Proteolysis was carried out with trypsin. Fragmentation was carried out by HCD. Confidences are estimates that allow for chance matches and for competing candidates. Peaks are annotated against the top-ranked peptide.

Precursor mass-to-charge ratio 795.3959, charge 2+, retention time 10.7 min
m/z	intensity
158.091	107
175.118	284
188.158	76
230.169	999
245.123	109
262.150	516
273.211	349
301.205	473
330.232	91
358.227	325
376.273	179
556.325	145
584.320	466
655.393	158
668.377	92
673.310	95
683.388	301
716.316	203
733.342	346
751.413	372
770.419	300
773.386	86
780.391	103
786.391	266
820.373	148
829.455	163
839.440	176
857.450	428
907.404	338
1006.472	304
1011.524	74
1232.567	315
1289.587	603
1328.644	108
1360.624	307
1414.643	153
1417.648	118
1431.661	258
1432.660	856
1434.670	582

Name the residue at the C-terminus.
Arginine, written R.

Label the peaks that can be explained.
tag ion 230.17
y13 1289.59
y2 262.15
b1 301.21
b4 584.32
b7 857.45
a1 273.21
y7 733.34
y9 907.40
b2 358.23
y12 1232.57
y10 1006.47
b5 683.39
b6 770.42
y1 175.12
parent-H2O²⁺ 786.39
y7-NH3 716.32
b7-H2O 839.44
a7 829.46
a5 655.39
y8 820.37
a4 556.33
y2-NH3 245.12
b12 1328.64
y1-NH3 158.09
a2 330.23
b9 1011.52

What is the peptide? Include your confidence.
1. [+229.1629]-AGPEVSSPGTSESR | 0.99

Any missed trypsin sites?
No missed cleavages.

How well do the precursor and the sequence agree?
m/z (calc) = 795.4021; error = -7.7 ppm.

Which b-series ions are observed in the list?
b1, b2, b4, b5, b6, b7, b9 and b12.

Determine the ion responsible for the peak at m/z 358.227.
Ion b2 is the peak at m/z 358.227: the first 2 residues (AG), charge 1+.